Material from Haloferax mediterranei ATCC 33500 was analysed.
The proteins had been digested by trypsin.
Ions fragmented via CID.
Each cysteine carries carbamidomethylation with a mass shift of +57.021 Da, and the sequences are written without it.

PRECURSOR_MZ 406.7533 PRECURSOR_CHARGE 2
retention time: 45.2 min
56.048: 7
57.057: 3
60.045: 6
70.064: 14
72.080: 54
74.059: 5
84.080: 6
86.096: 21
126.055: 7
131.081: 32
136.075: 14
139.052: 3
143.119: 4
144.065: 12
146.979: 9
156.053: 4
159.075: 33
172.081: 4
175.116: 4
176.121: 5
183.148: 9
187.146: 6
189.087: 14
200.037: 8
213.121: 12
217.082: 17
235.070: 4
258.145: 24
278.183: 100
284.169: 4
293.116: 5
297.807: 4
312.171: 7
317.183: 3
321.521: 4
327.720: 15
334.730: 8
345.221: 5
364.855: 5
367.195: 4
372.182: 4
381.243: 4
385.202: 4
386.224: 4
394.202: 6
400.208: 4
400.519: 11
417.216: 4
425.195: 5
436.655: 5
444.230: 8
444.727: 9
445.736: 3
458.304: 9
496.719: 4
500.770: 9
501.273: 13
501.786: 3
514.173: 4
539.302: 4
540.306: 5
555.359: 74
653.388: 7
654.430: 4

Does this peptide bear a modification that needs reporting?
None to report.

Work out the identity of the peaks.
[(175.12, "y1"), (345.22, "y3"), (458.30, "y4"), (555.36, "y5"), (278.18, "y5 2+"), (654.43, "y6"), (327.72, "y6 2+"), (159.08, "b2"), (258.15, "b3"), (60.05, "a1"), (131.08, "a2"), (70.06, "P immonium"), (72.08, "V immonium"), (86.10, "L/I immonium")]

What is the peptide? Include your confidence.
{"SAVPLGIR": "98%"}